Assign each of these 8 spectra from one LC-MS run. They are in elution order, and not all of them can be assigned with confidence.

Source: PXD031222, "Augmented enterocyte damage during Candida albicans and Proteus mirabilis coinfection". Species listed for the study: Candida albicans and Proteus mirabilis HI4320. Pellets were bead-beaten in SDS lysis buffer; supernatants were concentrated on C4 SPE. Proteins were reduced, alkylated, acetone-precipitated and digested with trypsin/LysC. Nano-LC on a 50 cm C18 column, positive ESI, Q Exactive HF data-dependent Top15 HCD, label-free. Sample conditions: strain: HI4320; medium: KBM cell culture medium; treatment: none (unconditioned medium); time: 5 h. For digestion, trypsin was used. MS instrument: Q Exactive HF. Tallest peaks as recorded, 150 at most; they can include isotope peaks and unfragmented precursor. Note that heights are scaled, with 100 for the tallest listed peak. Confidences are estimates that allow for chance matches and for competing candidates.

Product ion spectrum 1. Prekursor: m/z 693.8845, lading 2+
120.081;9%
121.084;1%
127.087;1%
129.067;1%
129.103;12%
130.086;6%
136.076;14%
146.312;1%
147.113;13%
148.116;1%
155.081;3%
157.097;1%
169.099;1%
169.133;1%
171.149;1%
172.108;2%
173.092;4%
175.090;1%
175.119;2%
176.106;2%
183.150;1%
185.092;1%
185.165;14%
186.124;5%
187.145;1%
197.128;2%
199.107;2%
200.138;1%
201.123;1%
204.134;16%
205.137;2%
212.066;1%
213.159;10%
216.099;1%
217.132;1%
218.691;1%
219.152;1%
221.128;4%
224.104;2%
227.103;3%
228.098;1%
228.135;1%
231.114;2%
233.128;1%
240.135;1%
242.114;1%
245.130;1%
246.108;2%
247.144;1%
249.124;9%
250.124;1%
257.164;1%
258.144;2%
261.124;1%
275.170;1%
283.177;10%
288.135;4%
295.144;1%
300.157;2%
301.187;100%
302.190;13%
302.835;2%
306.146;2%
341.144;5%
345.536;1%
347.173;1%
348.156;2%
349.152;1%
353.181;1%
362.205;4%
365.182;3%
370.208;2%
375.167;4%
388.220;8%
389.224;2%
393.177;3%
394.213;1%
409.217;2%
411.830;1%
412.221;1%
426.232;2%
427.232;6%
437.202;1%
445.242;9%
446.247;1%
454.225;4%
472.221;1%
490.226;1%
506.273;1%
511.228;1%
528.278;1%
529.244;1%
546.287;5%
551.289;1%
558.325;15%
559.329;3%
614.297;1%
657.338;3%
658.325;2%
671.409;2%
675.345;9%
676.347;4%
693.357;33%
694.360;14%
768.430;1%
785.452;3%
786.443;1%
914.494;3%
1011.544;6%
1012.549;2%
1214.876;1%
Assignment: IVYPENLPVSQK
Estimated probability: 0.99
Chemical formula: C64H103N15O19
Cleavages seen: 9 of 11
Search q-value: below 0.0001
Species: Proteus mirabilis
Residues the ladder does not order: I1-V2, P8-V9
Peak labels:
558.325: y5
185.165: a2
136.076: Imm-Y
147.113: y1
129.103: y1-H2O
213.159: b2
130.086: y1-NH3
1011.544: y9
341.144: PEN internal
362.205: y3
914.494: y8
559.329: y5 isotope
785.452: y7
1012.549: y9 isotope
671.409: y6
258.144: y2-NH3
412.221: PVSQ internal
506.273: y9^2
148.116: y1 isotope
275.170: y2
768.430: y7-NH3

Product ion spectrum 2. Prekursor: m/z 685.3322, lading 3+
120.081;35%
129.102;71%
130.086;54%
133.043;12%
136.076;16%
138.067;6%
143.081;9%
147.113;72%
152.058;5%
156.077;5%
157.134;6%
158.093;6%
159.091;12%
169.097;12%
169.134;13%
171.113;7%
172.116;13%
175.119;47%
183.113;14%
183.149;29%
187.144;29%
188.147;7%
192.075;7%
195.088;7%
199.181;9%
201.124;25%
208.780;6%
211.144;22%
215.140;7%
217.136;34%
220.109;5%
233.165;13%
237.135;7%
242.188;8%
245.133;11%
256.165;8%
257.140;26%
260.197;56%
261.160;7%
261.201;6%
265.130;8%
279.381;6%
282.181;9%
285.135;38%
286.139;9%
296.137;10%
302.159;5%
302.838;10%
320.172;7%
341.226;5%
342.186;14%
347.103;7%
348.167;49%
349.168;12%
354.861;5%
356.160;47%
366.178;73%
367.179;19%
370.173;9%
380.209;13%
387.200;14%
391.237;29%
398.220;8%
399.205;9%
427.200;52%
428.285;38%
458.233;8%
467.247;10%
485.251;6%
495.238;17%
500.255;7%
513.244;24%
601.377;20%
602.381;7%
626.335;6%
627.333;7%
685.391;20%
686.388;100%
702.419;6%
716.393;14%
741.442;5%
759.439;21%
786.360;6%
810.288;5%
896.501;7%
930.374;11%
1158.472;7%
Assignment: EVHFIC[+57.0215]ADDAHGTPIMLK
Estimated probability: 0.99
Chemical formula: C90H140N24O27S2
Cleavages seen: 11 of 17
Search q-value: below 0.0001
Species: Proteus mirabilis
Residues the ladder does not order: E1-H3, A7-A10, P14-I15
Peak labels:
366.178: b3
147.113: y1
129.102: y1-H2O
260.197: y2
130.086: y1-NH3
348.167: b3-H2O
120.081: Imm-F
391.237: y3
201.124: a2
513.244: b4
759.439: y7
601.377: y5
367.179: b3 isotope
495.238: b4-H2O
342.186: PIM internal
133.043: Imm-C(cam)
349.168: b3-H2O isotope
296.137: HGT internal
242.188: y2-H2O
398.220: HFI internal
896.501: y8
347.103: C[+57.0215]AD internal
602.381: y5 isotope
1158.472: b10
485.251: a4
261.201: y2 isotope
702.419: y6
786.360: b6
626.335: b5
741.442: y7-H2O

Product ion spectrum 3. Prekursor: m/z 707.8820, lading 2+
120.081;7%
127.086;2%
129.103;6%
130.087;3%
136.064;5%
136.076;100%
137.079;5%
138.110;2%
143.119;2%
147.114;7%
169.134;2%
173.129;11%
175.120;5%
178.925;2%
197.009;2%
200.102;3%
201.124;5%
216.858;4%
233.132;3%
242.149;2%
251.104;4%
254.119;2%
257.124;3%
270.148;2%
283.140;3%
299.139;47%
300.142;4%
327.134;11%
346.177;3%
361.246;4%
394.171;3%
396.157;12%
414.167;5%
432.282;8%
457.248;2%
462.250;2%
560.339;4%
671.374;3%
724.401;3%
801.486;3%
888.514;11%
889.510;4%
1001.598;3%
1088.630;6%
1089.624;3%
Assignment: YYSISLQQATIK
Estimated probability: 0.99
Chemical formula: C65H103N15O20
Cleavages seen: 8 of 11
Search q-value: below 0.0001
Species: Proteus mirabilis
Residues the ladder does not order: L6-Q7, T10-I11
Peak labels:
136.076: Imm-Y
299.139: a2
396.157: b3-H2O
327.134: b2
888.514: y8
173.129: SI-CO internal
432.282: y4
147.114: y1
1088.630: y10
129.103: y1-H2O
201.124: SI internal
414.167: b3
137.079: Imm-Y isotope
560.339: y5
361.246: y3
300.142: a2 isotope
889.510: y8 isotope
251.104: YS internal
671.374: y6-NH3
130.087: y1-NH3
1001.598: y9
257.124: QQ internal
200.102: QA internal
1089.624: y10 isotope
801.486: y7
242.149: LQ internal

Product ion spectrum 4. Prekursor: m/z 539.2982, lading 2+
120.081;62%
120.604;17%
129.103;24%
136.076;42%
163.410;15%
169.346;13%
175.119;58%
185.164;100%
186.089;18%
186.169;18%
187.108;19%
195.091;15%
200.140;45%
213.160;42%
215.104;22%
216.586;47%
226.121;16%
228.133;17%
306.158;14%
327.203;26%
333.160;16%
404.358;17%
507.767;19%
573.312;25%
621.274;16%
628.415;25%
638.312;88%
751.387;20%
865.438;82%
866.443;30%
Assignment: LVNIGQFMR
Estimated probability: 0.99
Chemical formula: C48H80N14O12S
Cleavages seen: 5 of 8
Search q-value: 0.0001
Species: Proteus mirabilis
Residues the ladder does not order: L1-V2, G5-F7
Peak labels:
185.164: a2
638.312: y5
865.438: y7
120.081: Imm-F
175.119: y1
200.140: NI-CO internal
213.160: b2
866.443: y7 isotope
327.203: b3
751.387: y6
186.089: GQ internal
186.169: a2 isotope
228.133: NI internal
306.158: y2

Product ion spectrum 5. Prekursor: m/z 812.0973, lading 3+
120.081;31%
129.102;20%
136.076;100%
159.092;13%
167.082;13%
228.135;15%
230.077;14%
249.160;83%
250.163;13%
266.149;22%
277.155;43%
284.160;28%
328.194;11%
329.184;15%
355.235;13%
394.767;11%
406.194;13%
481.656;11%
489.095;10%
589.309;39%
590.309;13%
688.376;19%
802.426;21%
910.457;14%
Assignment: YLLPSVVQYQVDNINVGWQAK
Estimated probability: 0.60
Peak labels:
136.076: Imm-Y
249.160: a2
277.155: b2
589.309: y5
284.160: PSV internal
266.149: PSV-H2O internal
802.426: y7
129.102: y1-H2O
688.376: y6
329.184: y3-NH3
228.135: VQ internal
230.077: DN internal
159.092: Imm-W
590.309: y5 isotope
250.163: a2 isotope

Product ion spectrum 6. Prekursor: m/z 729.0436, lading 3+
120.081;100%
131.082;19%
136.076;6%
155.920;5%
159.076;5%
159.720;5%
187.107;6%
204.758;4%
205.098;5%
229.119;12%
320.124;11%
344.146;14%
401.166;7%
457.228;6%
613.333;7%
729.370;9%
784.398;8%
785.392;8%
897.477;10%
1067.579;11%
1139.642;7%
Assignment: SAFGDLDVEIAAVIGNHDTLK
Estimated probability: 0.90
Chemical formula: C96H153N25O33
Cleavages seen: 5 of 20
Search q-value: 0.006
Species: Proteus mirabilis
Residues the ladder does not order: S1-A2, F3-A11, A12-V13, G15-N16, H17-K21
Peak labels:
120.081: Imm-F
131.082: a2
344.146: DLD internal
229.119: DL internal
320.124: FGD internal
1067.579: y10
897.477: y8
784.398: y7
401.166: GDLD internal
613.333: y5
457.228: LDVE internal
159.076: b2
205.098: FG internal

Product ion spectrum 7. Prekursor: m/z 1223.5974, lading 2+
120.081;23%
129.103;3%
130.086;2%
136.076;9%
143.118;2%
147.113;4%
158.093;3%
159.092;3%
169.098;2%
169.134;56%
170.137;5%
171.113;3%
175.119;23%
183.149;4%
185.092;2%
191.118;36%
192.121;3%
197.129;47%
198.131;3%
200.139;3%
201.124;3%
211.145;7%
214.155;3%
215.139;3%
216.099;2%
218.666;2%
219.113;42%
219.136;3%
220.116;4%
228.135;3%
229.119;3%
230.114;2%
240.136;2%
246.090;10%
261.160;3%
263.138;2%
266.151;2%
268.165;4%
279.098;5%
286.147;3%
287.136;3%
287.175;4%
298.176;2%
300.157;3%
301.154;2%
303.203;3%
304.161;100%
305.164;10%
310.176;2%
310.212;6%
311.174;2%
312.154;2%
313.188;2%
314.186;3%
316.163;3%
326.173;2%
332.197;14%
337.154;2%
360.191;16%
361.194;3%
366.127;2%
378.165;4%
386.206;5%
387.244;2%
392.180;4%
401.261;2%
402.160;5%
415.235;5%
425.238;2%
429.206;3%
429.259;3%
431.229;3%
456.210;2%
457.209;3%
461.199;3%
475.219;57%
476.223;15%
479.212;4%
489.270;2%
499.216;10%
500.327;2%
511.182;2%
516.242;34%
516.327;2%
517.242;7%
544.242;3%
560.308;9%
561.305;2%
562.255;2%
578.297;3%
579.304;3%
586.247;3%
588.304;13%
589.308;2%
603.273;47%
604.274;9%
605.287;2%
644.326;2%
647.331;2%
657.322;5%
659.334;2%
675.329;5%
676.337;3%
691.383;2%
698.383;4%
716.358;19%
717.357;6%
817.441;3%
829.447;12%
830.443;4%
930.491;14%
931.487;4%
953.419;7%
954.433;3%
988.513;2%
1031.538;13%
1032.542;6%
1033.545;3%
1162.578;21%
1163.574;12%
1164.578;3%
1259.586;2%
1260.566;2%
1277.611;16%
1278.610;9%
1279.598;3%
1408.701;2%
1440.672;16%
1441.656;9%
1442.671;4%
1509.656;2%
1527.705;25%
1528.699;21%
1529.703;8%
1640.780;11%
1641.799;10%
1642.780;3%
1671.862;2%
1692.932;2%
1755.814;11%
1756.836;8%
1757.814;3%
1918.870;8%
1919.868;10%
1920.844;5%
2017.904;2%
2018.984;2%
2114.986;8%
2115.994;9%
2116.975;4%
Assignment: AFLPVYDLSYDMTTLLSPDER
Estimated probability: 0.99
Chemical formula: C111H168N24O36S
Cleavages seen: 17 of 20
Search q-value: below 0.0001
Species: Proteus mirabilis
Residues the ladder does not order: A1-F2, P4-V5, P18-D19
Peak labels:
304.161: y2
475.219: PVYD internal
169.134: PV-CO internal
603.273: y5
197.129: PV internal
219.113: b2
191.118: a2
516.242: y4
1527.705: y13
175.119: y1
120.081: Imm-F
1528.699: y13 isotope
1162.578: y10
716.358: y6
1440.672: y12
1277.611: y11
360.191: PVY internal
476.223: PVYD internal isotope
930.491: y8
332.197: b3
1031.538: y9
588.304: PVYDL internal
1163.574: y10 isotope
829.447: y7
1755.814: y15
1640.780: y14
1919.868: y16 isotope
499.216: y4-NH3
305.164: y2 isotope
2115.994: y18 isotope
604.274: y5 isotope
136.076: Imm-Y
1278.610: y11 isotope
1918.870: y16
1529.703: y13 2nd isotope
2114.986: y18
211.145: LP internal
517.242: y4 isotope
717.357: y6 isotope
1032.542: y9 isotope
310.212: LPV internal
170.137: PV-CO internal isotope
279.098: YD internal
402.160: y3-NH3
183.149: LP-CO internal
830.443: y7 isotope
220.116: b2 isotope
479.212: YDLS internal
392.180: YDL internal
931.487: y8 isotope
378.165: VYD internal
198.131: PV internal isotope
1164.578: y10 2nd isotope
586.247: y5-NH3
361.194: PVY internal isotope
201.124: LS internal
158.093: y1-NH3
215.139: TL internal
261.160: FL internal
192.121: a2 isotope
1033.545: y9 2nd isotope
229.119: DL internal
314.186: b3-H2O
287.136: y2-NH3
366.127: SYD internal
589.308: PVYDL internal isotope
1259.586: y11-H2O
185.092: SP internal
263.138: VY internal
691.383: b6
298.176: LSP internal
988.513: b9-H2O

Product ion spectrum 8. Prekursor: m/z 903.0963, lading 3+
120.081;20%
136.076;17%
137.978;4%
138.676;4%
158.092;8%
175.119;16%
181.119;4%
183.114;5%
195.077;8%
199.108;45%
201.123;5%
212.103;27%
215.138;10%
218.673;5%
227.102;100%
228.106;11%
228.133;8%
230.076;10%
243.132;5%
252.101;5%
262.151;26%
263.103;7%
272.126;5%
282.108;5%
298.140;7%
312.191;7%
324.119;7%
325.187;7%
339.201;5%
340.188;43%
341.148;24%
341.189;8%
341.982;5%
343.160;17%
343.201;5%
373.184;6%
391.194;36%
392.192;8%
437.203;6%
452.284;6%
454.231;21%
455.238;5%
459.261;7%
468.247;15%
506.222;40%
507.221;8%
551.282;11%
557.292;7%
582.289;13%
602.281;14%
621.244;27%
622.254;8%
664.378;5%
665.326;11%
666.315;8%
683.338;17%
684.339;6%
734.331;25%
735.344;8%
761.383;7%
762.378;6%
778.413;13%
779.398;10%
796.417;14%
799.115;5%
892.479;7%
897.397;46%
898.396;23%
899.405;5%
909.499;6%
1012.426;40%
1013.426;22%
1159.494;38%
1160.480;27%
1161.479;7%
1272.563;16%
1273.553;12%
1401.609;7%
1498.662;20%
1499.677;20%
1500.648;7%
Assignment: NPEIQTLLNDAPELFDYLDDESR
Estimated probability: 0.99
Chemical formula: C118H179N29O44
Cleavages seen: 19 of 22
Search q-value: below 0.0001
Species: Proteus mirabilis
Residues the ladder does not order: N1-P2, N9-A11
Peak labels:
227.102: PE internal
897.397: y7
199.108: PE-CO internal
340.188: PEI internal
506.222: y4
1012.426: y8
1159.494: y9
391.194: y3
212.103: b2
621.244: y5
262.151: y2
734.331: y6
341.148: b3
898.396: y7 isotope
1013.426: y8 isotope
454.231: b4
1499.677: y12 isotope
1498.662: y12
120.081: Imm-F
343.160: LND internal
683.338: b6
136.076: Imm-Y
175.119: y1
1272.563: y10
468.247: PEIQ internal
602.281: PELFD internal
796.417: b7
778.413: b7-H2O
582.289: b5
228.106: PE internal isotope
665.326: b6-H2O
779.398: b7-NH3
230.076: ND internal
215.138: TL internal
158.092: y1-NH3
195.077: b2-NH3
228.133: LN internal
341.189: PEI internal isotope
507.221: y4 isotope
666.315: b6-NH3
892.479: b8-NH3
324.119: b3-NH3
1401.609: y11
263.103: FD internal
298.140: APE internal
437.203: b4-NH3
909.499: b8
373.184: y3-H2O
684.339: b6 isotope
243.132: EI internal
899.405: y7 2nd isotope
455.238: b4 isotope